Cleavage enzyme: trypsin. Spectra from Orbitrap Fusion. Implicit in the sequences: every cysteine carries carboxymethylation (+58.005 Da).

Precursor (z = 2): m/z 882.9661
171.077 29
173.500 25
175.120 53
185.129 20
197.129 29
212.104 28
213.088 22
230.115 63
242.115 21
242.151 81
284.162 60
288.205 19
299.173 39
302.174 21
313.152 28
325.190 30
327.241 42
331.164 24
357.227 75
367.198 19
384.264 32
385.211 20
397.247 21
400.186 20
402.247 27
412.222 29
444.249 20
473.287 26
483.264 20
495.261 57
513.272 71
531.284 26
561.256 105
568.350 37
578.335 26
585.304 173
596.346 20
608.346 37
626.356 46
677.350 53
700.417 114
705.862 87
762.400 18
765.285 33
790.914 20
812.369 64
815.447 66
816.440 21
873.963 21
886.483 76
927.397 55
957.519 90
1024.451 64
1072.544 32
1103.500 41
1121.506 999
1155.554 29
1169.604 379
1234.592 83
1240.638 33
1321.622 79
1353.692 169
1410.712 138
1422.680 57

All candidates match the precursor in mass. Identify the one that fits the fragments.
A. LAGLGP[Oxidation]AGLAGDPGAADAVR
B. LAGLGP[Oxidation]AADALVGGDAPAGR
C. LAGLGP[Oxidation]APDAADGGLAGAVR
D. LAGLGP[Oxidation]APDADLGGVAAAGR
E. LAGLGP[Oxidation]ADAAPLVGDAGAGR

Choose C, LAGLGP[Oxidation]APDAADGGLAGAVR. Count of matched b and y ions: 14 for A, 13 for B, 20 for C, 16 for D and 14 for E.

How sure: probable, 90%
Fragment matches: y1+ at 175.120 | y4+ at 402.247 | y5+ at 473.287 | y8+ at 700.417 | y9+ at 815.447 | y10+ at 886.483 | y11+ at 957.519 | y12+ at 1072.544 | y13+ at 1169.604 | y13++ at 585.304 | y14+ at 1240.638 | y15+ at 1353.692 | y15++ at 677.350 | y16+ at 1410.712 | y16++ at 705.862 | y17++ at 762.400 | y18++ at 790.914 | b2+ at 185.129 | b3+ at 242.151 | b7+ at 596.346 | b7-H2O+ at 578.335 | a7+ at 568.350 | p-H2O++ at 873.963 | int. GP[Oxidation] at 171.077 | int. PD at 213.088 | int. GP[Oxidation]A at 242.115 | int. LGP[Oxidation] at 284.162 | int. AGLG at 299.173